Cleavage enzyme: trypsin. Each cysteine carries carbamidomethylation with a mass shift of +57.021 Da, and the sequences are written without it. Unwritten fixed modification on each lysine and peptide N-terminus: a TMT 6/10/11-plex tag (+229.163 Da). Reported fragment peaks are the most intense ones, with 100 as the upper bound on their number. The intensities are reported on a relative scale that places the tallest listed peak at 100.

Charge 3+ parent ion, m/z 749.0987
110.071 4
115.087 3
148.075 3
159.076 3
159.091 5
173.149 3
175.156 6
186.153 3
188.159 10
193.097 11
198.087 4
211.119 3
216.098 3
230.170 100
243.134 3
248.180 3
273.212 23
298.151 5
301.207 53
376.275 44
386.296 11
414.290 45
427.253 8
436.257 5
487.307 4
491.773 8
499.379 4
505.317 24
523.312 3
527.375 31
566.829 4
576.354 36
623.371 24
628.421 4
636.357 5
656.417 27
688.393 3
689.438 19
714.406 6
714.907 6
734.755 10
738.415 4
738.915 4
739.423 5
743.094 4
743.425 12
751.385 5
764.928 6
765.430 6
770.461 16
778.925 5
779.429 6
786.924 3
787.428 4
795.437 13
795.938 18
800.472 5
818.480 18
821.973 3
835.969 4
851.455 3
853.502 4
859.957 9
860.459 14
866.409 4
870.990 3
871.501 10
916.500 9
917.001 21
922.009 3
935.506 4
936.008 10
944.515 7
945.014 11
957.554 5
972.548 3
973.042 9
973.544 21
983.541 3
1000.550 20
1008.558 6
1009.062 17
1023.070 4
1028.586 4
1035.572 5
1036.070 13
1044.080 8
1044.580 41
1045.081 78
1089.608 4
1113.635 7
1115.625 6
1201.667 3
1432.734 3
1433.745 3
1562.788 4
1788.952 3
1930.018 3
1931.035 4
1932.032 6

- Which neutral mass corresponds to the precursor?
  It is 2244.274 Da, since (m/z − 1.00728) × 3 gives that value.

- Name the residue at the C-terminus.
  Lysine [K].

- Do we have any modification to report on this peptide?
  None to report.

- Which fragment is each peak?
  {"int(SA)": 159.08, "int(NT-H2O)": 198.09, "int(NT)": 216.10, "cleaved tag": 230.17, "int(LE)": 243.13, "a1": 273.21, "b1": 301.21, "y1": 376.28, "a2": 386.30, "b2": 414.29, "y2-H2O": 487.31, "a3": 499.38, "y2": 505.32, "y7++": 523.31, "b3": 527.38, "y8++": 566.83, "y3": 576.35, "y9++": 623.37, "a4": 628.42, "b4": 656.42, "y4": 689.44, "b11++": 714.41, "b11++ 13C": 714.91, "y11++": 738.42, "y11++ 13C": 738.92, "y11++ 13C2": 739.42, "parent-H2O+++": 743.09, "parent-NH3+++": 743.43, "b5": 770.46, "b12++": 778.93, "b12++ 13C": 779.43, "y12-NH3++": 786.92, "y12-NH3++ 13C": 787.43, "y12++": 795.44, "y12++ 13C": 795.94, "y5-H2O": 800.47, "y5": 818.48, "b6-H2O": 853.50, "y13++": 859.96, "y13++ 13C": 860.46, "b14++": 870.99, "b6": 871.50, "y14++": 916.50, "b15++": 935.51, "y6-NH3": 957.55, "a7": 972.55, "y15++": 973.04, "b7": 1000.55, "y7-NH3": 1028.59, "b8": 1113.64, "y8-NH3": 1115.63}

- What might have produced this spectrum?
    ALLENTELSAREIAEK 99%

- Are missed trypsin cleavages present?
  1 in total, after R11.